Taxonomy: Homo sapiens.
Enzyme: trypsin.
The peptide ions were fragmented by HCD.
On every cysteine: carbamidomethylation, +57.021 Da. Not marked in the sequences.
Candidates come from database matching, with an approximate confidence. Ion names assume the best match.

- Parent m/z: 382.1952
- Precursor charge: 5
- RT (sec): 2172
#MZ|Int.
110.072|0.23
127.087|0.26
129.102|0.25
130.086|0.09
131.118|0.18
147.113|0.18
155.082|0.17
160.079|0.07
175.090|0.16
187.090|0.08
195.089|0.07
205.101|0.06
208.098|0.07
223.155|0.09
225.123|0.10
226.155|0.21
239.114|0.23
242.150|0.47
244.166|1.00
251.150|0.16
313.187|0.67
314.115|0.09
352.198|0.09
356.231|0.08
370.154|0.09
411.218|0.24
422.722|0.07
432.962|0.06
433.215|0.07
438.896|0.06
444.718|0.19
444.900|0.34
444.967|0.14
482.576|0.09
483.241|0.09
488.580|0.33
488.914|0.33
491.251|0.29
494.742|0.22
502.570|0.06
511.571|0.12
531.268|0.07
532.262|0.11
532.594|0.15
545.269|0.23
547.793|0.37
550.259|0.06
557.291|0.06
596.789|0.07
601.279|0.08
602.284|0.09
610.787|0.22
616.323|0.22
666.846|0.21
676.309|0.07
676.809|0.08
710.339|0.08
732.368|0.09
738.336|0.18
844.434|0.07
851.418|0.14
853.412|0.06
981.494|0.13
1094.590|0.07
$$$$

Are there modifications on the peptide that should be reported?
No, nothing to report.

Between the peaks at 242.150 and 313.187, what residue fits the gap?
A difference of 71.037 is observed; it matches alanine (A), residue mass 71.037.

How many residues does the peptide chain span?
It has 16 residues.

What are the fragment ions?
H immonium: 110.072
y1-H2O: 129.102
y1-NH3: 130.086
y1: 147.113
int(HL-CO): 223.155
b2-NH3: 225.123
y2-H2O: 226.155
int(TH): 239.114
b2: 242.150
y2: 244.166
int(HL): 251.150
b3: 313.187
int(THL): 352.198
int(MTH): 370.154
y10+++: 411.218
y7++: 422.722
y11+++: 444.900
b12+++: 483.241
y12+++: 488.580
y12+++ M+1: 488.914
y8++: 491.251
b9++: 532.262
y9++: 547.793
y5: 557.291
y10++: 616.323
y11++: 666.846
y12++: 732.368
y7: 844.434
y8: 981.494

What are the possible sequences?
{"LQAMMTHLHMRPSEPK": 0.99}

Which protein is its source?
Forkhead box protein P2 (FOXP2, O15409), residues 402 to 417.

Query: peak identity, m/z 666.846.
At m/z 666.846: y11++, corresponding to the last 11 residues (THLHMRPSEPK), charge 2+.

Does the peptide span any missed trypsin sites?
Zero missed sites.